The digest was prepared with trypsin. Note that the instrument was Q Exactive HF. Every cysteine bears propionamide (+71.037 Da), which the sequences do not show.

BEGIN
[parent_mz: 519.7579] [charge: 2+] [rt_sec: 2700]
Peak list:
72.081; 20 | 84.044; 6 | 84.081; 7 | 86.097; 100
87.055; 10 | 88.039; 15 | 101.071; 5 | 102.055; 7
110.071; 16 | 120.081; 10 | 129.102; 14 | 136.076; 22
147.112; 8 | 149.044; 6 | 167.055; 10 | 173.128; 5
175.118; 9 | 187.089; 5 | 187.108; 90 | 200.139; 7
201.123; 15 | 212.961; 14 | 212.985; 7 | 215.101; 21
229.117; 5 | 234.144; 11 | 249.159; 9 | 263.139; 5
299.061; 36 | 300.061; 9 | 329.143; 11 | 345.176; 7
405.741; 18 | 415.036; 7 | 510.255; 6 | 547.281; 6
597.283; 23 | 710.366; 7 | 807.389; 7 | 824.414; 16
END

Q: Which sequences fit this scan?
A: DVNLSFESK
Chance of being right: 0.99

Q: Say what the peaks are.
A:
- imm L/I, 86.097
- a2, 187.108
- y5, 597.283
- b2, 215.101
- imm V, 72.081
- y7, 824.414
- int(LS), 201.123
- a1, 88.039
- y1-H2O, 129.102
- y2, 234.144
- b3, 329.143
- imm F, 120.081
- imm N, 87.055
- y1, 147.112
- y6, 710.366
- imm K-NH3, 84.081
- y3-H2O, 345.176
- y7-NH3, 807.389
- imm E, 102.055
- y4, 510.255
- imm E-H2O, 84.044
- int(LS-CO), 173.128

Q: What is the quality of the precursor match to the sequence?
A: The computed m/z is 519.7587; the error is therefore -1.6 ppm.